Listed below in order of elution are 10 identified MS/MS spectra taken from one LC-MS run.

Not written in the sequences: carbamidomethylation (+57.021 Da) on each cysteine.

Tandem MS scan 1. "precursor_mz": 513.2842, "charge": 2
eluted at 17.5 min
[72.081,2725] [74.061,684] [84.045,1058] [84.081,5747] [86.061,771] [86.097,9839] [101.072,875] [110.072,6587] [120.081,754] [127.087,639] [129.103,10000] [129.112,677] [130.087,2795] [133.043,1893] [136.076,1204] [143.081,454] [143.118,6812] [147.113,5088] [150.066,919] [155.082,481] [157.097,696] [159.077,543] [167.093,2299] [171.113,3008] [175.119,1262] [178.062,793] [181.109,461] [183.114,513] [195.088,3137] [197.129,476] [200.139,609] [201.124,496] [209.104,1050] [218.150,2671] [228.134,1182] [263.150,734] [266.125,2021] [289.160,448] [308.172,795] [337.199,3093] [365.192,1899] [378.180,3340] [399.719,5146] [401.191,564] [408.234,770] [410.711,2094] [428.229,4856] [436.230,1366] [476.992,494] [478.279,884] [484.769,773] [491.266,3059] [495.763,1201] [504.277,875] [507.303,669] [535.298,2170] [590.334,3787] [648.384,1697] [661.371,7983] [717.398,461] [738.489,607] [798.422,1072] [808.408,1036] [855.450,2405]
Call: GLGHAVLCAK
Assignment confidence: 99%
Formula: C44H76N14O12S
Theoretical neutral mass: 1024.5488 Da
Peaks accounted for:
147.11: y1+
218.15: y2+
378.18: y3+
491.27: y4+
590.33: y5+
661.37: y6+
798.42: y7+
399.72: y7++
855.45: y8+
428.23: y8++
484.77: y9++
171.11: b2+
228.13: b3+
365.19: b4+
436.23: b5+
535.30: b6+
648.38: b7+
808.41: b8+
129.10: y1-H2O+
130.09: y1-NH3+
201.12: y2-NH3+
143.12: a2+
200.14: a3+
337.20: a4+
408.23: a5+
507.30: a6+
504.28: p-H2O++
167.09: int(GH-CO)
181.11: int(HA-CO)
195.09: int(GH)
209.10: int(HA)
266.13: int(GHA)
308.17: int(LGH)
72.08: immonium V
84.08: immonium K-NH3
86.10: immonium L/I
110.07: immonium H
133.04: immonium C(cam)

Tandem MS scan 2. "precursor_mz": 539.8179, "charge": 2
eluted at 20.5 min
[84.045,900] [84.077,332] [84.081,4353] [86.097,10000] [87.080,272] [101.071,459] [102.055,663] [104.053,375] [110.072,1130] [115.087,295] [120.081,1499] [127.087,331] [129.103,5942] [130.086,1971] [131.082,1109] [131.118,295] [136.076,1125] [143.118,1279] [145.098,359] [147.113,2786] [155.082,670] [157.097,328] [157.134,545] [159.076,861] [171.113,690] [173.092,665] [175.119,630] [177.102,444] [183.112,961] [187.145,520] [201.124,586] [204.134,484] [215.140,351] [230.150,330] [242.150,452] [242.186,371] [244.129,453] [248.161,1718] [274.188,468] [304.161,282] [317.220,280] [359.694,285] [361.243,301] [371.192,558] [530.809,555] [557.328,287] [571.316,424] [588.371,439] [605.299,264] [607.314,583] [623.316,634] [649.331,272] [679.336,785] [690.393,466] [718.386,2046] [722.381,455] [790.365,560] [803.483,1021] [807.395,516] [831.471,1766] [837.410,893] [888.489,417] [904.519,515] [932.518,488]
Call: LRETAFLTK
Assignment confidence: 90%
Formula: C49H83N13O14
Theoretical neutral mass: 1077.6182 Da
Peaks accounted for:
147.11: y1+
248.16: y2+
361.24: y3+
571.32: b5+
718.39: b6+
359.69: b6++
831.47: b7+
932.52: b8+
129.10: y1-H2O+
130.09: y1-NH3+
230.15: y2-H2O+
690.39: a6+
904.52: a8+
530.81: p-H2O++
84.05: immonium E-H2O
84.08: immonium K-NH3
86.10: immonium L/I
102.06: immonium E
120.08: immonium F

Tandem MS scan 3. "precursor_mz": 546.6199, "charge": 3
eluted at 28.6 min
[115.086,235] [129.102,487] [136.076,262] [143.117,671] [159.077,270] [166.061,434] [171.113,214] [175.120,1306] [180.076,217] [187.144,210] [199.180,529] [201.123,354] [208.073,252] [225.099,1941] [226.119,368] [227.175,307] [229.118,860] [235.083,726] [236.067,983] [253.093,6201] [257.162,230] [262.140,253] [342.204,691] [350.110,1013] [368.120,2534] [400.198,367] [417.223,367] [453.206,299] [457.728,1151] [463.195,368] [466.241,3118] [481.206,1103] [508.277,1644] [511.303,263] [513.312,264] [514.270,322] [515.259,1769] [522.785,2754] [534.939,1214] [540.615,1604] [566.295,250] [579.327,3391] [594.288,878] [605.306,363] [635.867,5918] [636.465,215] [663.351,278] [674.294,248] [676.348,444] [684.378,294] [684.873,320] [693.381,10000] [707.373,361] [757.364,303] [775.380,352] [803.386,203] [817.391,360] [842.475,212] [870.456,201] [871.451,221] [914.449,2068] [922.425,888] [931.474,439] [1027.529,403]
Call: DHDLLLPYRPGGER
Assignment confidence: 99%
Formula: C72H112N22O22
Theoretical neutral mass: 1636.8322 Da
Peaks accounted for:
175.12: y1+
515.26: y5+
931.47: y8+
466.24: y8++
522.79: y9++
579.33: y10++
635.87: y11++
693.38: y12++
508.28: y13+++
253.09: b2+
368.12: b3+
481.21: b4+
594.29: b5+
707.37: b6+
400.20: y4-H2O+
817.39: y7-NH3+
914.45: y8-NH3+
457.73: y8-NH3++
1027.53: y9-NH3+
514.27: y9-NH3++
684.38: y12-H2O++
684.87: y12-NH3++
235.08: b2-H2O+
350.11: b3-H2O+
463.20: b4-H2O+
225.10: a2+
453.21: a4+
566.30: a5+
540.62: p-H2O+++
199.18: int(LL-CO)
201.12: int(DL-CO)
227.18: int(LL)
229.12: int(DL)
342.20: int(DLL)
417.22: int(PYR)
136.08: immonium Y

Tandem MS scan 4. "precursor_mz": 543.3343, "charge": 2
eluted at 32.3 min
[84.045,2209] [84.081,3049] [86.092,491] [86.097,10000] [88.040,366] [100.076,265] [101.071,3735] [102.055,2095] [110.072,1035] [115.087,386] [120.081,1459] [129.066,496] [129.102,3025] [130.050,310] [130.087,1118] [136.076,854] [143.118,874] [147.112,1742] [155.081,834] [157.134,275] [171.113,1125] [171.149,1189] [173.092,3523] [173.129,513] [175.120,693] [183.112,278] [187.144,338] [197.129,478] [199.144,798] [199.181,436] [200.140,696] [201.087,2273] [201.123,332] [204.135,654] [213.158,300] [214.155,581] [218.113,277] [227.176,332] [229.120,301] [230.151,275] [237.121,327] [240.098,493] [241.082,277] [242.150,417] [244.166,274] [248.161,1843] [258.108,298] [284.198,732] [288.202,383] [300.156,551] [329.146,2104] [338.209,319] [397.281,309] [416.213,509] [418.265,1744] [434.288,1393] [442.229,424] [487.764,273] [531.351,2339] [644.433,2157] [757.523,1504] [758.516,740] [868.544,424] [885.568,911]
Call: AEQIILGITK
Assignment confidence: 99%
Formula: C49H88N12O15
Theoretical neutral mass: 1084.6492 Da
Peaks accounted for:
147.11: y1+
248.16: y2+
418.27: y4+
531.35: y5+
644.43: y6+
757.52: y7+
885.57: y8+
201.09: b2+
329.15: b3+
442.23: b4+
129.10: y1-H2O+
130.09: y1-NH3+
230.15: y2-H2O+
868.54: y8-NH3+
434.29: y8-H2O++
173.09: a2+
143.12: int(LG-CO)
171.11: int(LG)
199.18: int(II-CO)
214.16: int(QI-CO)
227.18: int(II)
240.10: int(EQ-H2O)
242.15: int(QI)
258.11: int(EQ)
284.20: int(ILG)
397.28: int(IILG)
84.05: immonium E-H2O
84.08: immonium K-NH3
86.10: immonium L/I
101.07: immonium Q
102.06: immonium E

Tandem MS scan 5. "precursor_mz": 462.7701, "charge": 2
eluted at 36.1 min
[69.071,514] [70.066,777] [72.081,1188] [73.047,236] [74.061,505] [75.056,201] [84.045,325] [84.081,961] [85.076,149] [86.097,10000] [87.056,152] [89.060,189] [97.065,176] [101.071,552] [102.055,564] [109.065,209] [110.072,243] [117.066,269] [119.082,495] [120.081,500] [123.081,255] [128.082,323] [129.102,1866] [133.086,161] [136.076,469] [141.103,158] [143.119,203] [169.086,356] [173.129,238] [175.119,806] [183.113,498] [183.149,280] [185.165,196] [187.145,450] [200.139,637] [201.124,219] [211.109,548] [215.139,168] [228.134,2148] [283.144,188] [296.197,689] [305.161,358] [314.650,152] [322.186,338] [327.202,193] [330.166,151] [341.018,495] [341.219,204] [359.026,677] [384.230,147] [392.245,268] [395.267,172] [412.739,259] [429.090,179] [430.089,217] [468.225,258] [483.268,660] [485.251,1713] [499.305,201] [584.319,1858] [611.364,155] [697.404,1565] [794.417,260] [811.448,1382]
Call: INIVYFR
Assignment confidence: 99%
Formula: C45H69N11O10
Theoretical neutral mass: 923.5229 Da
Peaks accounted for:
175.12: y1+
322.19: y2+
485.25: y3+
584.32: y4+
697.40: y5+
811.45: y6+
228.13: b2+
341.22: b3+
305.16: y2-NH3+
468.23: y3-NH3+
794.42: y6-NH3+
211.11: b2-NH3+
200.14: a2+
327.20: int(NIV)
72.08: immonium V
86.10: immonium L/I
87.06: immonium N
120.08: immonium F
136.08: immonium Y

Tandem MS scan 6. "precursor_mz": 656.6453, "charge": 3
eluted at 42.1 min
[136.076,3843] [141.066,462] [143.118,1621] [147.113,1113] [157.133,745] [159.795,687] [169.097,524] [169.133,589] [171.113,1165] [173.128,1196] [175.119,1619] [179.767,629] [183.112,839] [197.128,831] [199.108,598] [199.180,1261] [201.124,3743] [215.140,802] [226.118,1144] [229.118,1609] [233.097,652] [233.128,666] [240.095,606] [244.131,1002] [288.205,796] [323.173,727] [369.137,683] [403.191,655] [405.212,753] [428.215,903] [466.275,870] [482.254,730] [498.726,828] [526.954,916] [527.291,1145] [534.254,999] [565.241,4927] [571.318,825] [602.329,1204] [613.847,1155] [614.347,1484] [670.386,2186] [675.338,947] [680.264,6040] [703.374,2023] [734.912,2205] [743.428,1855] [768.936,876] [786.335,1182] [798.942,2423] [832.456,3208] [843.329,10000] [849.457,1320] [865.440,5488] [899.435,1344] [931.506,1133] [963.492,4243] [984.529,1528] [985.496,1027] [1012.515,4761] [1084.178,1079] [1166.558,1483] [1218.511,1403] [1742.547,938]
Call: IIASHDLDFIYDTCER
Assignment confidence: 90%
Formula: C86H130N22O29S
Theoretical neutral mass: 1966.9095 Da
Peaks accounted for:
175.12: y1+
565.24: y4+
680.26: y5+
843.33: y6+
1218.51: y9+
865.44: b8+
1012.52: b9+
199.18: a2+
136.08: immonium Y

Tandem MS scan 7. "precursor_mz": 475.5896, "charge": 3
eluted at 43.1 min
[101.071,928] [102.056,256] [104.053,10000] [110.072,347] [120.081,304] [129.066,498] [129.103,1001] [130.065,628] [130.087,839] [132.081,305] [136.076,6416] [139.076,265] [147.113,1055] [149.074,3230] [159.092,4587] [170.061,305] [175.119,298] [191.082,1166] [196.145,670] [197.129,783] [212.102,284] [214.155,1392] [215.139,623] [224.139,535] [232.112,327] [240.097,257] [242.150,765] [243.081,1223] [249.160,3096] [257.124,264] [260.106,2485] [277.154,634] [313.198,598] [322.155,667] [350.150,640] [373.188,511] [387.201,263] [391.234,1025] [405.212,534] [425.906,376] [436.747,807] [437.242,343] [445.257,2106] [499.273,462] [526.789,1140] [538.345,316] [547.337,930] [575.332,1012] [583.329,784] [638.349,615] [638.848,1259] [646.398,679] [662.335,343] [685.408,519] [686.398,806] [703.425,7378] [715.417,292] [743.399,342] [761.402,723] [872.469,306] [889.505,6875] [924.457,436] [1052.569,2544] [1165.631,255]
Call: MQLYWGVRPFK
Assignment confidence: 99%
Formula: C69H101N17O14S
Theoretical neutral mass: 1423.7435 Da
Peaks accounted for:
147.11: y1+
391.23: y3+
547.34: y4+
646.40: y5+
703.43: y6+
889.51: y7+
445.26: y7++
1052.57: y8+
526.79: y8++
583.33: y9++
260.11: b2+
373.19: b3+
129.10: y1-H2O+
130.09: y1-NH3+
277.15: y2-NH3+
686.40: y6-NH3+
436.75: y7-NH3++
638.85: y10-NH3++
243.08: b2-NH3+
232.11: a2+
214.16: int(QL-CO)
242.15: int(QL)
313.20: int(GVR)
322.16: int(YW-CO)
350.15: int(YW)
405.21: int(QLY)
101.07: immonium Q
104.05: immonium M
120.08: immonium F
136.08: immonium Y
159.09: immonium W

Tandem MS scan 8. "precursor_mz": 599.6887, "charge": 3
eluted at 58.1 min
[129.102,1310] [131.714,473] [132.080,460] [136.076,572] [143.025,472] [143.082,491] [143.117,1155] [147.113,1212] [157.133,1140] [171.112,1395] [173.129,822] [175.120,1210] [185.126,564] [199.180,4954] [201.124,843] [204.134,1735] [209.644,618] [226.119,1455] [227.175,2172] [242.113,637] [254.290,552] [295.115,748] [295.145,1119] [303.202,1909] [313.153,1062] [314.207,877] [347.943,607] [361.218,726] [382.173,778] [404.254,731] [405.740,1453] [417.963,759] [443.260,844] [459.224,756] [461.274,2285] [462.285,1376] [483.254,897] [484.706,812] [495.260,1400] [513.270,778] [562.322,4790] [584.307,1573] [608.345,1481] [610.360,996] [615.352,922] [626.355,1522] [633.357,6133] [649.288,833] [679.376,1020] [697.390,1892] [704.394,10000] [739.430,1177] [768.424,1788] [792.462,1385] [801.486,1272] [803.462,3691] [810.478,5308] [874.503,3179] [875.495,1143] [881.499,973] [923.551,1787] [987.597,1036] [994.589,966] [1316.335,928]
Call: IISPQSIAIAVAATGTVGK
Assignment confidence: 99%
Formula: C80H141N21O25
Theoretical neutral mass: 1796.0407 Da
Peaks accounted for:
147.11: y1+
204.13: y2+
303.20: y3+
404.25: y4+
461.27: y5+
562.32: y6+
633.36: y7+
704.39: y8+
803.46: y9+
874.50: y10+
987.60: y11+
227.18: b2+
314.21: b3+
626.36: b6+
739.43: b7+
810.48: b8+
923.55: b9+
994.59: b10+
129.10: y1-H2O+
443.26: y5-H2O+
615.35: y7-H2O+
608.35: b6-H2O+
792.46: b8-H2O+
199.18: a2+
143.08: int(AA)
143.12: int(AV-CO)
171.11: int(AV)
173.13: int(IS-CO)
201.12: int(IS)
226.12: int(PQ)
313.15: int(SPQ)
610.36: int(PQSIAI)

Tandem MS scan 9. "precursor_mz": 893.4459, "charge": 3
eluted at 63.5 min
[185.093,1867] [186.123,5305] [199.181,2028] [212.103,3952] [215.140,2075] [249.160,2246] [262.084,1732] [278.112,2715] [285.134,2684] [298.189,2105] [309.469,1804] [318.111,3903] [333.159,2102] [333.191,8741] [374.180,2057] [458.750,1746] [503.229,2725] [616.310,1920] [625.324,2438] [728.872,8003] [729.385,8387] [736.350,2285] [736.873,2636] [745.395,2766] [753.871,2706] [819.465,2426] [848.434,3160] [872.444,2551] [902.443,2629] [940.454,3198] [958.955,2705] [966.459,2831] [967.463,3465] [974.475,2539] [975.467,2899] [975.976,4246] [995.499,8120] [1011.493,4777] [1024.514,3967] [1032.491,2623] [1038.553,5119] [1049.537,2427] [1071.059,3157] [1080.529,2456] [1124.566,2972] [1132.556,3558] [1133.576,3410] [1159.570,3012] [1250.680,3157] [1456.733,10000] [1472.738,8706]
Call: GKGM(+15.99)EILANYEPNLHFISEWWK
Assignment confidence: 90%
Formula: C125H180N30O34S
Theoretical neutral mass: 2677.2999 Da
Peaks accounted for:
333.19: y2+
848.43: y6+
995.50: y7+
1132.56: y8+
1456.73: y11+
728.87: y11++
967.46: y15++
186.12: b2+
745.40: b7+
1080.53: b19++
958.96: y15-NH3++
333.16: int(KGM(+15.99))

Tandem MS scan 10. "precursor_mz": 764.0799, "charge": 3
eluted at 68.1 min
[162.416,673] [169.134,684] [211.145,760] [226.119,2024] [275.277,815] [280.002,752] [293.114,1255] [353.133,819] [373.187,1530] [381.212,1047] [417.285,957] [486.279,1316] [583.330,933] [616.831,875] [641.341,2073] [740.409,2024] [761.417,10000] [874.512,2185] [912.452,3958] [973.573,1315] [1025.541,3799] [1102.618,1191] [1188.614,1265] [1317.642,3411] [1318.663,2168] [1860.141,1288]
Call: VAHYGLVGDLYEVIPQFIEK
Assignment confidence: 90%
Formula: C109H164N24O30
Theoretical neutral mass: 2289.2045 Da
Peaks accounted for:
761.42: y6+
381.21: y6++
874.51: y7+
973.57: y8+
1102.62: y9+
641.34: b6+
740.41: b7+
912.45: b9+
1025.54: b10+
1188.61: b11+
1317.64: b12+
211.15: int(IP)
226.12: int(PQ)
293.11: int(YE)
373.19: int(PQF)

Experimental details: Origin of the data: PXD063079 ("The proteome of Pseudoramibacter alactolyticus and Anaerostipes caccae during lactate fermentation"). Species in the dataset: Anaerostipes caccae and Pseudoramibacter alactolyticus. The sample: material: cells; time: mid-exponential phase. Digest: trypsin. Mass spectrometer: Q Exactive. Fragmentation method: HCD.